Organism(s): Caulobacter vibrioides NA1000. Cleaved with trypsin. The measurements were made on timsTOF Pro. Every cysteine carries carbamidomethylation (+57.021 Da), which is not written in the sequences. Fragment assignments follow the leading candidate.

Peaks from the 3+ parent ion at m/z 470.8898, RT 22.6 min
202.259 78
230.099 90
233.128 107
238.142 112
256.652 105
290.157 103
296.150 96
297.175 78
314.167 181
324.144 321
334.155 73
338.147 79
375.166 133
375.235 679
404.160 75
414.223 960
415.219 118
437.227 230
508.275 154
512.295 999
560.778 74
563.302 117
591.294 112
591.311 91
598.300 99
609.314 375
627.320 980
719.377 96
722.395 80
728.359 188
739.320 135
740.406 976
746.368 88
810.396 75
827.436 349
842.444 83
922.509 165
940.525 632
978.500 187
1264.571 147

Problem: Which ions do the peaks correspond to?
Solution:
b2 +HW: 324.144
b3 +I: 437.227
b4 +A: 508.275
b5 +T: 609.314
b6 +H: 746.368
b10 2+: 560.778
b12 +SG: 1264.571
b5-H2O: 591.311
b6-H2O: 728.359
a2: 296.150

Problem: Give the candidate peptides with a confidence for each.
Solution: {"HWIATHPYGGSGQ": 0.99}
Probable second peptide in the scan: LSLDHVTR, charge 2, m/z 470.76; its peaks: y3 375.235, y4 512.295, y5 627.320, y6 740.406, y7 827.436